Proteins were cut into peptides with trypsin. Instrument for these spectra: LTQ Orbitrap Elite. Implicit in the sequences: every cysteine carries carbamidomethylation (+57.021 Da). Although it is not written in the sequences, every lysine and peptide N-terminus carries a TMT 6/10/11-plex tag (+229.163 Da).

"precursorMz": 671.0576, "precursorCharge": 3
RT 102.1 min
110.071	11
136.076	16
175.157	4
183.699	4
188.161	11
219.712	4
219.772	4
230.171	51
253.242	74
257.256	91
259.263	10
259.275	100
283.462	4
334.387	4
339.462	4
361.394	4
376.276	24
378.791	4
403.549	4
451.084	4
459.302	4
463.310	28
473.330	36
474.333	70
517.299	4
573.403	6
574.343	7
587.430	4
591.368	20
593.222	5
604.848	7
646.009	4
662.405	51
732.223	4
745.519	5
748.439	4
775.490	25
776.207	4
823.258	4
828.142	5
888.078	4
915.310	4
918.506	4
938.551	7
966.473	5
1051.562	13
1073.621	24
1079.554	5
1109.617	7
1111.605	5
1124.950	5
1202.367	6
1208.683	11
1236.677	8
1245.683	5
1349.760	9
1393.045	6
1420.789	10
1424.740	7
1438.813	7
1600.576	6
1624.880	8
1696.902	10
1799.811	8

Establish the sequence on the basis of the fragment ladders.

Precursor at m/z 671.0576 and 3+, hence neutral mass 2010.151 Da.

y ladder, read from the C-terminal end, beginning with water plus a proton (19.018):
y1 376.276: +357.258 = K(+229.16)
y2 463.310: +87.034 = S
y3 591.368: +128.058 = Q
y4 662.405: +71.037 = A
y5 775.490: +113.085 = L/I
y6 938.551: +163.061 = Y
y8 1109.617: +171.066 = a gap consistent with G + N
y10 1424.740: +315.123 = a gap consistent with E + W
Taking the last y ion from MH+ leaves 586.42 = K(+229.16) with the terminal +229.16

b ladder as read from the N-terminus, with a proton (1.007) as the base:
b1 587.430: +586.423 = K(+229.16) with the terminal +229.16
b? 1073.621: +486.191 = a stretch of undetermined residues
b? 1236.677: +163.056 = Y
b? 1349.760: +113.083 = L/I
b? 1420.789: +71.029 = A
Beyond the last b ion, up to the whole peptide (MH+, less water): 572.36 = a stretch of undetermined residues

Putting the steps together: K<315.123><171.066>YLAQSK. This is not a full sequence. Read L as L or I.

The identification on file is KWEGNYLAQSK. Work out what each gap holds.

The gap of 315.123 is WE, calculated 315.122.
The gap of 171.066 is GN, calculated 171.064.
The peptide's calculated mass is 2010.151 Da.

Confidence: 0.99
Marked peaks: 230.171 cleaved tag, 662.405 y4, 463.310 y2, 775.490 y5, 1073.621 b5, 376.276 y1, 591.368 y3, 136.076 immonium Y, 1208.683 a6, 1420.789 b8, 1349.760 b7, 1236.677 b6, 574.343 y3-NH3, 1109.617 y8, 1424.740 y10, 938.551 y6, 745.519 a2, 587.430 b1